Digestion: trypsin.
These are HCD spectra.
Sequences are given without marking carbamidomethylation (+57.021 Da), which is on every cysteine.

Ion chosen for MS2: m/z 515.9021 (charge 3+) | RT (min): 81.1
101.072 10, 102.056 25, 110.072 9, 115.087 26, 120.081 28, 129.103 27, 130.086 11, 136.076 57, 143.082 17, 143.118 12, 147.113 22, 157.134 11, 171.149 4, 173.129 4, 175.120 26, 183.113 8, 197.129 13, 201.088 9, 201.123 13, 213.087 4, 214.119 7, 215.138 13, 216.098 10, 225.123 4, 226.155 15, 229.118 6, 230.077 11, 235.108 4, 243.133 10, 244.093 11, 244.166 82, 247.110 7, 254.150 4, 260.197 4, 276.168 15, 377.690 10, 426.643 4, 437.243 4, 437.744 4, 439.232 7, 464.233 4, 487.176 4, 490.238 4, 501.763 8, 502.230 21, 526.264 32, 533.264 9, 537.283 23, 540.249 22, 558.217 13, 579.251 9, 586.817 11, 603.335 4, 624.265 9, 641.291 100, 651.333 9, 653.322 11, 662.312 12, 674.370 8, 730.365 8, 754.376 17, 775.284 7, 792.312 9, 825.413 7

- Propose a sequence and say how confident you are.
  NEQDAYAIN[Deamidated]SYTR, 99%

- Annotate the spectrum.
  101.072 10 Q immonium, 102.056 25 E immonium, 110.072 9 none, 115.087 26 none, 120.081 28 none, 129.103 27 none, 130.086 11 none, 136.076 57 Y immonium, 143.082 17 none, 143.118 12 none, 147.113 22 none, 157.134 11 none, 171.149 4 none, 173.129 4 none, 175.120 26 y1+, 183.113 8 none, 197.129 13 none, 201.088 9 none, 201.123 13 none, 213.087 4 none, 214.119 7 none, 215.138 13 none, 216.098 10 a2+, 225.123 4 none, 226.155 15 none, 229.118 6 none, 230.077 11 none, 235.108 4 none, 243.133 10 none, 244.093 11 b2+, 244.166 82 none, 247.110 7 none, 254.150 4 none, 260.197 4 none, 276.168 15 y2+, 377.690 10 y6++, 426.643 4 none, 437.243 4 none, 437.744 4 none, 439.232 7 y3+, 464.233 4 none, 487.176 4 b4+, 490.238 4 none, 501.763 8 none, 502.230 21 none, 526.264 32 y4+, 533.264 9 none, 537.283 23 none, 540.249 22 none, 558.217 13 b5+, 579.251 9 none, 586.817 11 none, 603.335 4 none, 624.265 9 y5-NH3+, 641.291 100 y5+, 651.333 9 none, 653.322 11 none, 662.312 12 none, 674.370 8 none, 730.365 8 none, 754.376 17 y6+, 775.284 7 none, 792.312 9 b7+, 825.413 7 y7+

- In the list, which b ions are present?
  b2, b4, b5 and b7.

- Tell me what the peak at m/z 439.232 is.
  m/z 439.232 corresponds to y3+, i.e. the last 3 residues (YTR), charge 1+.